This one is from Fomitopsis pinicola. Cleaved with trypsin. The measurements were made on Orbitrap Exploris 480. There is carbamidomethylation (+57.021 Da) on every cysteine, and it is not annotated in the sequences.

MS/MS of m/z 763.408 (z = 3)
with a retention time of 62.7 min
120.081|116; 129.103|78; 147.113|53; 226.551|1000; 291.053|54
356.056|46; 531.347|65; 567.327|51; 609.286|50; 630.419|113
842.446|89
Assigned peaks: y1 +K = 147.113 | y5 = 531.347 | y6 +V = 630.419 | b5 = 567.327 | b7 +FQ = 842.446 | y1-H2O = 129.103 | Imm-F = 120.081
Leading candidate: KPLNNFQMTENNNIVILSAK (fairly high, 90%)
Mods: none | Formula: C100H166N28O31S | Bonds covered: 5 of 19 | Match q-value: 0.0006 | Stretches of unproven order: K1-N5, F6-Q7, M8-I14, I16-A19